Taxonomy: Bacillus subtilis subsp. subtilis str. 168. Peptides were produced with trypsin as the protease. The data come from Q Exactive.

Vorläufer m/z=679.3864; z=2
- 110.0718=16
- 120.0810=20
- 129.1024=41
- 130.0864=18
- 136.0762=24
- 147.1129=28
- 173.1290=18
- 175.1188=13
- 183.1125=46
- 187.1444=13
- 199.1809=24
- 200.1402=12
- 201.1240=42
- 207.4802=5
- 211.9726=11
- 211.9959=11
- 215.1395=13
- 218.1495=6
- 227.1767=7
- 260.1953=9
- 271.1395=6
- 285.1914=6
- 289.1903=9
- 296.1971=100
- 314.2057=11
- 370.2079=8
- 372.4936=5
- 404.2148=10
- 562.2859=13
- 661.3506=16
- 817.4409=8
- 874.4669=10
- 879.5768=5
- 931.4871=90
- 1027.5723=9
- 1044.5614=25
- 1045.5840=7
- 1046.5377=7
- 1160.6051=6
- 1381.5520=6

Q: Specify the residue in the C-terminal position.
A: The residue is lysine (K).

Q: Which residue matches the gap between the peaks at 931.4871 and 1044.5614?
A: The gap amounts to 113.0743; the matching residue is leucine or isoleucine (L/I) at residue mass 113.0841.

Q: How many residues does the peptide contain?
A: Peptide length = 15 residues.

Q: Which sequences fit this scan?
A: VTIIGGGVVGTN(deam)AAK (confidence 0.98)

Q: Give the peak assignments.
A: y1-H2O = 129.1024; y1-NH3 = 130.0864; y1 = 147.1129; a2 = 173.1290; b2-H2O = 183.1125; internal TI-CO = 187.1444; internal II-CO = 199.1809; y2-H2O = 200.1402; b2 = 201.1240; internal TI = 215.1395; y2 = 218.1495; internal II = 227.1767; internal GGGV = 271.1395; y3 = 289.1903; b3-H2O = 296.1971; b3 = 314.2057; y4 = 404.2148; y6 = 562.2859; y7 = 661.3506; y9 = 817.4409; y10 = 874.4669; y11 = 931.4871; y12 = 1044.5614

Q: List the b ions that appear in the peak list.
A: b2 and b3.

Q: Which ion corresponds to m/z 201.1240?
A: The signal at m/z 201.1240 is annotated b2: the first 2 residues (VT), charge 1+.

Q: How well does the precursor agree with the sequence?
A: The calculated m/z equals 679.3879; accordingly, the error equals -2.2 ppm.